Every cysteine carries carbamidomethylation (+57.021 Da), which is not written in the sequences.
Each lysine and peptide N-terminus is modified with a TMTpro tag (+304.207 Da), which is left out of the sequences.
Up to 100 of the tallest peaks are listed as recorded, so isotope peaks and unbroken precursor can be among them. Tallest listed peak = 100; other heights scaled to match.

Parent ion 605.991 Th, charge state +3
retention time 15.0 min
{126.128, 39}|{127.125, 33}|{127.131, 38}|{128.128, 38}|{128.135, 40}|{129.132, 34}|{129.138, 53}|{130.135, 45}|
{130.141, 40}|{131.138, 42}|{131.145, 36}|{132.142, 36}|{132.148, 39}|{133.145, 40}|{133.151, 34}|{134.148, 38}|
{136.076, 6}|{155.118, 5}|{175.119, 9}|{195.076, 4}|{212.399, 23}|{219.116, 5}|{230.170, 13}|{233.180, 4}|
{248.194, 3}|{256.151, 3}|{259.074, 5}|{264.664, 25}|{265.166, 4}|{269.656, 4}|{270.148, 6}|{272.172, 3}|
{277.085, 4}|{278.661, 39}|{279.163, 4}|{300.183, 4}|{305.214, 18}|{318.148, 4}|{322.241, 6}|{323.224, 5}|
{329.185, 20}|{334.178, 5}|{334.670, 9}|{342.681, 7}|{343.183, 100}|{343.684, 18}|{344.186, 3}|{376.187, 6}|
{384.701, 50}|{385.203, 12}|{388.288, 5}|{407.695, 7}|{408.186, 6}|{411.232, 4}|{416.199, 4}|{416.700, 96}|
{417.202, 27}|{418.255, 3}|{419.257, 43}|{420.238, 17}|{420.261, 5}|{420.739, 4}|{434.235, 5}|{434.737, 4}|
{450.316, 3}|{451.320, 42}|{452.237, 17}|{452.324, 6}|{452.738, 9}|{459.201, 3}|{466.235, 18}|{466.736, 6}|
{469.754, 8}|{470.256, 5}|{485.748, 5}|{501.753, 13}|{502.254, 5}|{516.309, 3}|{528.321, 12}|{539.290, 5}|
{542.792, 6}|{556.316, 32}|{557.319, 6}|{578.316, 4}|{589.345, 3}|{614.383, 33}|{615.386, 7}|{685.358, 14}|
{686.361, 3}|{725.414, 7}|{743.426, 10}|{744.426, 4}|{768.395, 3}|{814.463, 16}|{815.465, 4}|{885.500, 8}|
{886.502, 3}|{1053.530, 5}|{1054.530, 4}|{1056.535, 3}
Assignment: NHEM(ox)VAAEYK
Confidence in the match: 99%
Runners-up: n/a
Monoisotopic mass: 1814.9482 Da | Intensity explained: 79% | Bonds covered: 9 of 9 | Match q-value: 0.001 | Protein match: Coiled coil domain containing 88A (Ccdc88a, A0ABK0LW68) | Organism: Rattus norvegicus
Peak annotations:
b(3)²⁺	343.183
b(4)²⁺	416.700
reporter ion	129.138
reporter ion	130.135
b(1)	419.257
reporter ion	131.138
y(1)	451.320
reporter ion	133.145
reporter ion	128.135
reporter ion	130.141
reporter ion	126.128
b(2)²⁺	278.661
reporter ion	132.148
reporter ion	127.131
reporter ion	128.128
reporter ion	134.148
reporter ion	131.145
reporter ion	132.142
reporter ion	129.132
reporter ion	133.151
reporter ion	127.125
y(2)	614.383
b(2)	556.316
b(4)²⁺ isotope	417.202
b(3)²⁺ isotope	343.684
b(5)²⁺	466.235
whole tag	305.214
y(4)	814.463
b(3)	685.358
b(6)²⁺	501.753
a(2)	528.321
y(3)	743.426
b(3)-NH3²⁺	334.670
y(5)	885.500
y(3)-H2O	725.414
y(2) isotope	615.386
b(4)-H2O²⁺	407.695
imm(Y)	136.076
b(4)-NH3²⁺	408.186
b(2)-NH3²⁺	270.148
y(1) isotope	452.324
b(5)²⁺ isotope	466.736
b(2) isotope	557.319
b(6)²⁺ isotope	502.254
int(EM(ox)-H2O)	259.074
b(2)-NH3	539.290
b(1) isotope	420.261
b(3)-H2O²⁺	334.178
b(2)-H2O²⁺	269.656
int(EM(ox))	277.085
b(2)²⁺ isotope	279.163
y(4) isotope	815.465
int(M(ox)VA)	318.148
y(3) isotope	744.426
y(5) isotope	886.502
b(3) isotope	686.361
b(4)-CH4SO	768.395
b(3)²⁺ 2nd isotope	344.186

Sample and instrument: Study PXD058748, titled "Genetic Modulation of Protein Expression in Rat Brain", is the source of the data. The biological material was derived from Rattus norvegicus. Experimental condition: material: whole brain. The proteins underwent trypsin digestion. The instrument was Orbitrap Fusion, and the fragmentation method was HCD.